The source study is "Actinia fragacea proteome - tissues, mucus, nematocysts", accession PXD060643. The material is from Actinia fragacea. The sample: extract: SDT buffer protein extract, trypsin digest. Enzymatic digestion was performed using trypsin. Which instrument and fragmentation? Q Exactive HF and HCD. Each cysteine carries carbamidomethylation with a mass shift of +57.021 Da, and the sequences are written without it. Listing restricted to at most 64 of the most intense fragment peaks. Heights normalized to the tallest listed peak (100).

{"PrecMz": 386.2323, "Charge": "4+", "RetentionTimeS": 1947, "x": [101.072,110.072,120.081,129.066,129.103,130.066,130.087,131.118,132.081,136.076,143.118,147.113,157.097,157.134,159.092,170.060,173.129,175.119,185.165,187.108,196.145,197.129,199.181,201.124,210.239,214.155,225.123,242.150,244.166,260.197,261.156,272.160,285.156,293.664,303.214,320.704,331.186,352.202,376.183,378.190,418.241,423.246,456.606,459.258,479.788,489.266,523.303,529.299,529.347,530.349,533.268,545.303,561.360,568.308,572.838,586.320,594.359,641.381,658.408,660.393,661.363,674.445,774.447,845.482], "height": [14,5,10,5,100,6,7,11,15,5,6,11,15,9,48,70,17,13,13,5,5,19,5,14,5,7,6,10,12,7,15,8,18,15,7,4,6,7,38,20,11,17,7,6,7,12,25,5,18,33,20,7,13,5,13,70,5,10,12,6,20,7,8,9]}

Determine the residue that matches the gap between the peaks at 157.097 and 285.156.
The gap is 128.059, which matches glutamine (Q), residue mass 128.059.

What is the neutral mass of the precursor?
1540.900 Da, from (m/z − 1.00728) × 4.

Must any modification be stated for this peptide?
No, there is none to report.

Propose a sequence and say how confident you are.
GVQIVSLAIKDDRK (very high)

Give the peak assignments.
imm. Q (101.072) | a2 (129.103) | y1-NH3 (130.087) | y1 (147.113) | b2 (157.097) | SLA internal (272.160) | b3 (285.156) | y2 (303.214) | y5 2+ (331.186) | y3 (418.241) | y7 2+ (423.246) | y8 2+ (479.788) | y9 2+ (523.303) | y4 (533.268) | y10 2+ (572.838) | y5 (661.363) | y6 (774.447) | y7 (845.482)

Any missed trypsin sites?
The peptide has 2, after K10 and R13.

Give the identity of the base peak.
It is a2 at m/z 129.103: the first 2 residues (GV), charge 1+, minus CO.